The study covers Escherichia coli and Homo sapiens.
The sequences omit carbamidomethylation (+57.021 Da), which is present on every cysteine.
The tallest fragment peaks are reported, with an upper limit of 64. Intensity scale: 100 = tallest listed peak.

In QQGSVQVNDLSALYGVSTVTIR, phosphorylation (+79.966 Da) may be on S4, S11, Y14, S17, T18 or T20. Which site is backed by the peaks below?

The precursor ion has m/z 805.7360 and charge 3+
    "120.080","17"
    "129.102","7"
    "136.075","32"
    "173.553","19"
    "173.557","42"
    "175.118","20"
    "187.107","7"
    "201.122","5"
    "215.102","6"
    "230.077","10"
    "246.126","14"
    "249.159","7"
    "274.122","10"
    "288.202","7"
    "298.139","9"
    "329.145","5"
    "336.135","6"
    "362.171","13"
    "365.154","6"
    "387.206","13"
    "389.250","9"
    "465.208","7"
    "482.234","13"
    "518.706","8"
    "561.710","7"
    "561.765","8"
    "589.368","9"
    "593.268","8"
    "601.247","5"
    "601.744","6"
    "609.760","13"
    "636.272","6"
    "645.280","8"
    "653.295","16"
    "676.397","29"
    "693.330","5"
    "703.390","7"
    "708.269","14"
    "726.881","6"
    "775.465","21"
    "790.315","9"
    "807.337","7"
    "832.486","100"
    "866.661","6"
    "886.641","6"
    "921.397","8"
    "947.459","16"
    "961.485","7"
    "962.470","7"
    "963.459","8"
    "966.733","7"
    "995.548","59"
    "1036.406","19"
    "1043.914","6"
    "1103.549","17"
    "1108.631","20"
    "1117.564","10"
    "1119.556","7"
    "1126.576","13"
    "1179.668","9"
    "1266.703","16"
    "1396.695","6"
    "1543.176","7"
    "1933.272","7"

S4 bears the modification, and the peptide is QQGS[Phospho]VQVNDLSALYGVSTVTIR. Ion evidence (b6 at 708.269, b9 at 1036.406 and y12 at 1266.703) fits S4, not S11. S4, not Y14, is consistent with y9 at 995.548, b9 at 1036.406 and y10 at 1108.631. y6 at 676.397, y8 at 832.486 and y9 at 995.548 can be matched with the modification on S4, but not with it on S17.

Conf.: 99%
Ion assignments: 832.486 = y8, 995.548 = y9, 136.075 = Y immonium, 676.397 = y6, 775.465 = y7, 1108.631 = y10, 175.118 = y1, 1036.406 = b9, 1266.703 = y12, 708.269 = b6, 482.234 = b5-H3PO4, 230.077 = internal ND, 790.315 = b7-NH3, 389.250 = y3, 1179.668 = y11, 589.368 = y5, 288.202 = y2, 807.337 = b7, 187.107 = internal VS, 201.122 = internal LS, 329.145 = internal VND